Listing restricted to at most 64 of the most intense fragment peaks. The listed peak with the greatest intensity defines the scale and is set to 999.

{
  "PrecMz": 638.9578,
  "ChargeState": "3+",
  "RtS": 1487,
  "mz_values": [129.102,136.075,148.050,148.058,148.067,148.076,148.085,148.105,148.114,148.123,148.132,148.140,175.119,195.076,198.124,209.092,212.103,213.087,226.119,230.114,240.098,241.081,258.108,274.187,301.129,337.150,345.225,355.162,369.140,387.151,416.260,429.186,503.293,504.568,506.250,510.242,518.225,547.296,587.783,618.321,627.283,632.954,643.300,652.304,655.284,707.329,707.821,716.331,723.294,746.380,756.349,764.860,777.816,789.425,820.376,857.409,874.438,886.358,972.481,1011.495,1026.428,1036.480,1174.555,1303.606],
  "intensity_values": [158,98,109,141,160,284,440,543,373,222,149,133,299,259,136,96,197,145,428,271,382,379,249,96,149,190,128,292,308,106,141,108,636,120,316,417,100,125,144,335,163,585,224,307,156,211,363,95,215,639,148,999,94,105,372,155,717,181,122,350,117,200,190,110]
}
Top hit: QEEPQEYHQQE[Methyl]SAAAR
Confidence in the match: 85%
Other possibilities: none
Modified residues: methylation on E11
Molecular formula: C79H119N25O31
Error: +0.6 ppm
Share of listed intensity explained: 66%
Bonds covered: 10 of 15
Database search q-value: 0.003
Stretches of unproven order: Q1-E2, E11-A15
Peak labels: imm(Y) 136.075 | y1 175.119 | internal PQ-CO 198.124 | internal PQ 226.119 | a2 230.114 | b2-H2O 240.098 | b2-NH3 241.081 | b2 258.108 | internal YH 301.129 | internal EPQ-H2O 337.150 | internal EPQ 355.162 | b3-H2O 369.140 | b3 387.151 | internal YHQ 429.186 | y9^2+ 506.250 | y13^3+ 510.242 | internal PQEY 518.225 | y10^2+ 587.783 | y6 618.321 | prec-H2O^3+ 632.954 | y11-H2O^2+ 643.300 | y11^2+ 652.304 | internal PQEYH 655.284 | y12-H2O^2+ 707.329 | y12-NH3^2+ 707.821 | y12^2+ 716.331 | b6-H2O 723.294 | y7 746.380 | y13-NH3^2+ 756.349 | y13^2+ 764.860 | y14-H2O^2+ 820.376 | y8-NH3 857.409 | y8 874.438 | b7-H2O 886.358 | y9 1011.495 | y10 1174.555 | y11 1303.606

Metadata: The digestion used trypsin. These spectra were measured on Orbitrap Fusion.